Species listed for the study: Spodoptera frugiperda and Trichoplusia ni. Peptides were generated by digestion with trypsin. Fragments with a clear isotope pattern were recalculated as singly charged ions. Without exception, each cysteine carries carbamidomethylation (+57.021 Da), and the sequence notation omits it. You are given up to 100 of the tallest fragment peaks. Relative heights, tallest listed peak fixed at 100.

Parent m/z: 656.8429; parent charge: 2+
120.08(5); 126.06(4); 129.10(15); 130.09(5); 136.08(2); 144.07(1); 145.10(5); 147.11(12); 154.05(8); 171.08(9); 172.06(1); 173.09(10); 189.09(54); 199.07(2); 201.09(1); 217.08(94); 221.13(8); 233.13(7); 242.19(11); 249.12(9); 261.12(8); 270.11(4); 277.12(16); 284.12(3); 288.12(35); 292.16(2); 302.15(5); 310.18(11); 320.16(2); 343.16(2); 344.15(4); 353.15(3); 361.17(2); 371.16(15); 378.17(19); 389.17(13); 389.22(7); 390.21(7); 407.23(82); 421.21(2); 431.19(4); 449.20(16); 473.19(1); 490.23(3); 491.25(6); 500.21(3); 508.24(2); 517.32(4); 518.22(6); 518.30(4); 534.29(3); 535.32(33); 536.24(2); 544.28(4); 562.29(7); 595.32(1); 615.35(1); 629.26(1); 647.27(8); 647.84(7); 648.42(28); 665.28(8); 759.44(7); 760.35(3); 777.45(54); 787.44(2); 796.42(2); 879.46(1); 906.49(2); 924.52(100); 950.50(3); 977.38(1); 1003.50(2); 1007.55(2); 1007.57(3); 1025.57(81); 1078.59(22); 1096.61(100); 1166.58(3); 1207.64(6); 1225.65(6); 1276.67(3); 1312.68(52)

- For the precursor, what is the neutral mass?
  (m/z − 1.00728) × 2 = 1311.671 Da.

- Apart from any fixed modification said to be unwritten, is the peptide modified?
  Modifications to report: none.

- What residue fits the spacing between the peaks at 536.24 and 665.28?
  The peaks are 129.04 apart, matching glutamate (E) with residue mass 129.04.

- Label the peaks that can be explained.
  147.11 → y1 +K
310.18 → y2 +Y
407.23 → y3 +P
535.32 → y4 +K
777.45 → y6 +EI
924.52 → y7 +F
1025.57 → y8 +T
1096.61 → y9 +A
1225.65 → y10 +E
217.08 → b2 +SE
288.12 → b3 +A
389.17 → b4 +T
536.24 → b5 +F
665.28 → b6 +E
1166.58 → b10
129.10 → y1-H2O
130.09 → y1-NH3
292.16 → y2-H2O
389.22 → y3-H2O
517.32 → y4-H2O
518.30 → y4-NH3
759.44 → y6-H2O
1007.55 → y8-H2O
1078.59 → y9-H2O
1207.64 → y10-H2O
199.07 → b2-H2O
270.11 → b3-H2O
371.16 → b4-H2O
647.27 → b6-H2O
760.35 → b7-H2O
189.09 → a2
361.17 → a4
508.24 → a5
647.84 → precursor-H2O^2
1312.68 → precursor
145.10 → internal AT-CO
173.09 → internal AT
201.09 → internal EA
221.13 → internal TF-CO
233.13 → internal PY-CO
242.19 → internal IK
249.12 → internal TF
261.12 → internal PY
277.12 → internal FE
302.15 → internal ATF-H2O
320.16 → internal ATF
378.17 → internal TFE
449.20 → internal EATF
491.25 → internal TFEI
120.08 → imm(F)
136.08 → imm(Y)

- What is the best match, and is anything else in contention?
  SEATFEIKPYK, very high

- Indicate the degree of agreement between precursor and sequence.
  The computed m/z is 656.8428; the error is therefore +0.1 ppm.

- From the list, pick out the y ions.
  y1, y2, y3, y4, y6, y7, y8, y9 and y10.

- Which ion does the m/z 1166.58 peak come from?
  m/z 1166.58 corresponds to b10, i.e. the first 10 residues (SEATFEIKPY), charge 1+.

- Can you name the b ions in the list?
  b2, b3, b4, b5, b6 and b10.